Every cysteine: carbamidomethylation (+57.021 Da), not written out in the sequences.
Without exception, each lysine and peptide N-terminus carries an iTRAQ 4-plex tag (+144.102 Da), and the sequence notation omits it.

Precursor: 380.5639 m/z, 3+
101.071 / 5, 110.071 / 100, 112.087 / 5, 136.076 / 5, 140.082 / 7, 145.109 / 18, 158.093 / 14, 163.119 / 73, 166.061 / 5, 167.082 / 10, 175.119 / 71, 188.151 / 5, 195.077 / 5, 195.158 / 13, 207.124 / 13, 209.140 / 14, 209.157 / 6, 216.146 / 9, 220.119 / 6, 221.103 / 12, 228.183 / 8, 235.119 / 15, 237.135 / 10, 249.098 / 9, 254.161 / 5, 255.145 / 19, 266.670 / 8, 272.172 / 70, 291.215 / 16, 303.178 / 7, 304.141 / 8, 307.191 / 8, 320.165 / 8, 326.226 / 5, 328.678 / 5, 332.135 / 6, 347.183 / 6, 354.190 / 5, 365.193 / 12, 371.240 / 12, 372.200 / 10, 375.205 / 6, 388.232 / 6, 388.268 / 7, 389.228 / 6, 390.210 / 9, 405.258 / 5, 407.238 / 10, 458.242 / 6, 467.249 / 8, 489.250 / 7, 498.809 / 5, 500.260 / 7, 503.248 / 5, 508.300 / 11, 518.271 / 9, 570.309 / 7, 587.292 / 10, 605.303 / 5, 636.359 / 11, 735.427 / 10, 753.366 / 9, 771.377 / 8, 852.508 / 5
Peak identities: 175.12 (y1), 303.18 (y2), 390.21 (y3), 209.16 (b1^2+), 158.09 (y1-NH3), 372.20 (y3-H2O), 304.14 (y5-NH3^2+), 101.07 (immonium Q), 112.09 (immonium R-NH3), 136.08 (immonium Y), 145.11 (tag ion)
Leading candidate: KVYASQR (0.95)
Calculated monoisotopic mass: 1138.6702 Da
Mass error: -0.3 ppm
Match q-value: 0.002
Protein match: Large ribosomal subunit protein uL4 (Rpl4, Q9D8E6)
Location: 182-188
Organism: Mus musculus

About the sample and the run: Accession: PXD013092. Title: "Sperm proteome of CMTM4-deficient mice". The sample was sourced from Mus musculus. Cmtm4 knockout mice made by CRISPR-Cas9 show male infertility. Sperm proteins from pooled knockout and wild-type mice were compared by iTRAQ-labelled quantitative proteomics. Conditions of this sample: material: sperm; itraq mix: Cmtm4 knockout and wild type. Proteolytic enzyme: trypsin. Tandem mass spectra were obtained on Q Exactive.